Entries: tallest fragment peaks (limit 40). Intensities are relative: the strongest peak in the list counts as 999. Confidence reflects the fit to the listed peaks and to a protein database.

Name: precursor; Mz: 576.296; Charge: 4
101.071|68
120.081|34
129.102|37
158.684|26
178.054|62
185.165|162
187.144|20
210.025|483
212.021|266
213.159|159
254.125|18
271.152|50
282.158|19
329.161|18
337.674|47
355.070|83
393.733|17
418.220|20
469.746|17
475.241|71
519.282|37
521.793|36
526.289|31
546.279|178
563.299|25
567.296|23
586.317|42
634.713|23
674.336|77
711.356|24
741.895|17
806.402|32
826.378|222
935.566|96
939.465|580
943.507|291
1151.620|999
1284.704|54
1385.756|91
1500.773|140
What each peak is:
y8	943.507
y9^2+ +V	521.793
y10^2+ +E	586.317
y11 +I	1284.704
y12 +T	1385.756
y13 +D	1500.773
b2 +NR	271.152
b3 +F	418.220
b4 +G	475.241
b5 +A	546.279
b6 +Q	674.336
b6^2+	337.674
y1-18	129.102
y13-18^2+	741.895
y14-17^2+	806.402
b2-17	254.125
b6-17^2+	329.161
imm. Q	101.071
imm. F	120.081
Best candidate: NRFGAQQDTIEVPEKDLVDK - 99%
PTMs: none | Formula: C99H160N28O35 | Calculated mass: 2301.1601 Da | Share of listed intensity explained: 28% | Protein's organism: Homo sapiens | Observed mass: 2301.155 Da

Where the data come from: Sample species: Homo sapiens. Sample details: strain: HCT116; material: cells; treatment: DSP crosslinking; extract: immunoprecipitation, on-bead tryptic digest. The protein sample was treated with trypsin for digestion. Recorded on Q Exactive Plus. The peak lists were processed by MaxQuant, which moves fragments of known charge to their 1+ m/z.